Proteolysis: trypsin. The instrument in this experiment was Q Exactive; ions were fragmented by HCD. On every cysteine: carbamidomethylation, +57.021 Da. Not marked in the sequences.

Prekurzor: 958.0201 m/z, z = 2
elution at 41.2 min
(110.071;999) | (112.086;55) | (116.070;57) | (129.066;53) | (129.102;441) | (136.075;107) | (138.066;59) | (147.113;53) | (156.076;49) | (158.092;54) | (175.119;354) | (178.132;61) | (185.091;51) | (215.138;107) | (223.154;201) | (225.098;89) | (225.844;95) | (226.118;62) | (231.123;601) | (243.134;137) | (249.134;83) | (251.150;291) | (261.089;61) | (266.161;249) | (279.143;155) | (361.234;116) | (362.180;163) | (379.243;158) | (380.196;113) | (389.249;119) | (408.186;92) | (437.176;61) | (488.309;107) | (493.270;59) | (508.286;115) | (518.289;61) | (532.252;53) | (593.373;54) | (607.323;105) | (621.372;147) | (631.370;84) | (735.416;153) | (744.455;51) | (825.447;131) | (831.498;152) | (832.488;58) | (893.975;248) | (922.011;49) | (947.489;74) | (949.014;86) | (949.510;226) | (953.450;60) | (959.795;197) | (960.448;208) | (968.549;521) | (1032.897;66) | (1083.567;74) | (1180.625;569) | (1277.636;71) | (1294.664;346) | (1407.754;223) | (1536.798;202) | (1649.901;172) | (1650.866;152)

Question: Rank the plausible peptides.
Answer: KHLEINPDHSIIETLR
Assignment confidence: very strong, 99%

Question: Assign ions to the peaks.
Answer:
y1	175.12
y3	389.25
y4	518.29
y5	631.37
y6	744.46
y7	831.50
y8	968.55
y9	1083.57
y10	1180.63
y11	1294.66
y12	1407.75
y13	1536.80
y14	1649.90
y14++	825.45
y15++	893.98
b2	266.16
b3	379.24
b4	508.29
b5	621.37
b6	735.42
b8	947.49
y1-NH3	158.09
y11-NH3	1277.64
b2-NH3	249.13
b3-H2O	361.23
a5	593.37
p-H2O++	949.01
p-NH3++	949.51
int TL	215.14
int HL-CO	223.15
int HS	225.10
int LE	243.13
int HL	251.15
int PDHS	437.18
imm(H)	110.07
imm(R-NH3)	112.09

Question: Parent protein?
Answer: Heat shock protein HSP 90-alpha (HSP90AA1, P07900), residues 632 to 647.

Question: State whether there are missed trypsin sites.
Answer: The missed-cleavage count is 1, with no cut after K1.